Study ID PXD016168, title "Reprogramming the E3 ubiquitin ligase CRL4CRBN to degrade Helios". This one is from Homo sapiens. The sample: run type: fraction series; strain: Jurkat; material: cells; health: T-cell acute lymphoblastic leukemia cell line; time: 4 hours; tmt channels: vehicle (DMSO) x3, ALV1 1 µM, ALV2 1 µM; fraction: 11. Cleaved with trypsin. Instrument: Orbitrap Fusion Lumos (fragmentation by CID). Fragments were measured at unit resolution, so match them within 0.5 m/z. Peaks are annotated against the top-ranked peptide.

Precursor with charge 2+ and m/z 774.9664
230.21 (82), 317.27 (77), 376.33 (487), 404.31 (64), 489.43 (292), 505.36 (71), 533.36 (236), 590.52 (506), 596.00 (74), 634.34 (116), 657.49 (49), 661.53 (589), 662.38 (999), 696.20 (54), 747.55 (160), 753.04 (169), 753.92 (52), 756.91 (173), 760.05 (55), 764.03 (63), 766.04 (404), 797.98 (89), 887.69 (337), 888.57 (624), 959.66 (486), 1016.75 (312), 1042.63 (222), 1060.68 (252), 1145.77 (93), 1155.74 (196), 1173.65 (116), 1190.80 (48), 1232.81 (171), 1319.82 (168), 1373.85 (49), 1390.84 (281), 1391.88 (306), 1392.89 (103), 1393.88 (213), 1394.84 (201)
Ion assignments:
mz,ion
489.43,y2+
590.52,y3+
661.53,y4+
887.69,y6+
1016.75,y7+
1145.77,y8+
1232.81,y9+
317.27,b1+
404.31,b2+
533.36,b3+
662.38,b4+
888.57,b6+
959.66,b7+
1060.68,b8+
1173.65,b9+
1042.63,b8-H2O+
1155.74,b9-H2O+
505.36,a3+
634.34,a4+
747.55,a5+
376.33,y1+ or a2+
766.04,parent-H2O++
Shortlist:
1. [+229.1629]-SSEQ[+0.9840]ILATLK[+229.1629] 0.99
Modified residues: a TMT 6/10/11-plex tag on the N-terminus, deamidation on Q4 and a TMT 6/10/11-plex tag on K10; Monoisotopic mass: 1547.9176 Da; Precursor mass error: +0.4 ppm; Intensity explained: 75%; Protein match: Pre-mRNA-processing factor 19 (PRPF19, Q9UMS4)